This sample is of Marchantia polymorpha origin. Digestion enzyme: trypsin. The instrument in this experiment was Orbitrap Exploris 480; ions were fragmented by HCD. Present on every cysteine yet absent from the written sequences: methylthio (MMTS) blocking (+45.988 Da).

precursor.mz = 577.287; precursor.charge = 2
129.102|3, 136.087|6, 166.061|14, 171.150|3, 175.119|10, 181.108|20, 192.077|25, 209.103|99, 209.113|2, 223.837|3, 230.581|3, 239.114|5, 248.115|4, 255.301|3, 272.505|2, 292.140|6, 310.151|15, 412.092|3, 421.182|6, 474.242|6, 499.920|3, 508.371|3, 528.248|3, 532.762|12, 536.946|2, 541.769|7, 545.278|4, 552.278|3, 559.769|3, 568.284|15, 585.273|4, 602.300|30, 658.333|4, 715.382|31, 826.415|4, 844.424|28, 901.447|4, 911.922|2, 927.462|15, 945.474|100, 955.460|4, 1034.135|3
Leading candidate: AHTELGAGGGQR 0.99
Molecular formula: C46H76N18O17 | Monoisotopic mass: 1152.5636 Da | Intensity explained: 81% | Observed mass: 1152.559 Da | Order not shown by the fragments: G8-Q11
Fragment assignments: 175.12: y1; 181.11: a2; 209.10: b2; 239.11: HT internal; 292.14: b3-18; 310.15: b3; 421.18: b4-18; 474.24: y5; 528.25: y6-17; 532.76: y11-18^2; 541.77: y11^2; 545.28: y6; 552.28: b5; 568.28: precursor-18^2; 585.27: y7-17; 602.30: y7; 715.38: y8; 826.42: y9-18; 844.42: y9; 927.46: y10-18; 945.47: y10